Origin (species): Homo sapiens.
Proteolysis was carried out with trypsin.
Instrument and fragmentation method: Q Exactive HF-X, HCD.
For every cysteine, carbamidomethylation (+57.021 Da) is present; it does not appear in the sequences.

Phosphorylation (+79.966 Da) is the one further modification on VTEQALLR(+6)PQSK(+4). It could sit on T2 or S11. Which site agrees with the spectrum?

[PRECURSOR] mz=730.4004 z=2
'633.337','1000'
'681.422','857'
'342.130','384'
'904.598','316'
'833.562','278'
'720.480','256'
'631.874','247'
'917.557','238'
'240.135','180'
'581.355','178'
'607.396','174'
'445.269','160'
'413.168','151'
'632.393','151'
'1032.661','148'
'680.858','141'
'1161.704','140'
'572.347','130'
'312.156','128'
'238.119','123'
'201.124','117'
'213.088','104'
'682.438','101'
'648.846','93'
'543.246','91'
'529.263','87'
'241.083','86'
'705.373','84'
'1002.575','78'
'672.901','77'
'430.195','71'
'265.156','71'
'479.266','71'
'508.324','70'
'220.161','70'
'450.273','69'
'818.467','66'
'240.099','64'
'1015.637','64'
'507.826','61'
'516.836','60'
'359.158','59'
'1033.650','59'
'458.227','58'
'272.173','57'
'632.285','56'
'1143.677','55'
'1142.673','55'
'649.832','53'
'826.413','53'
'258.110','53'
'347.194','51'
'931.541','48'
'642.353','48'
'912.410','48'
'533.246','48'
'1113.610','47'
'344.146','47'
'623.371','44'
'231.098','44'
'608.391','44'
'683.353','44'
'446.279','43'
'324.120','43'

The peptide is VTEQALLR(+6)PQS(ph)K(+4), with the modification on S11. The ion evidence from b2 at 201.124, y4 at 543.246 and b8 at 917.557 matches a modified S11 and not a modification on T2.

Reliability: confident
Ions assigned:
* 201.124 = b2
* 213.088 = int(TE-H2O)
* 220.161 = y2-H3PO4
* 231.098 = int(TE)
* 240.099 = int(EQ-H2O)
* 258.110 = int(EQ)
* 312.156 = b3-H2O
* 359.158 = int(TEQ)
* 430.195 = int(TEQA)
* 445.269 = y4-H3PO4
* 450.273 = b8-H2O++
* 458.227 = b4
* 516.836 = y9-H3PO4++
* 529.263 = b5
* 543.246 = y4
* 581.355 = y10-H3PO4++
* 607.396 = y5-H3PO4
* 631.874 = y11-H3PO4++
* 642.353 = b6
* 680.858 = y11++
* 681.422 = precursor-H3PO4++
* 705.373 = y5
* 720.480 = y6-H3PO4
* 818.467 = y6
* 833.562 = y7-H3PO4
* 904.598 = y8-H3PO4
* 917.557 = b8
* 931.541 = y7
* 1002.575 = y8
* 1032.661 = y9-H3PO4
* 1113.610 = y9-NH3
* 1142.673 = b10
* 1143.677 = b10 13C
* 1161.704 = y10-H3PO4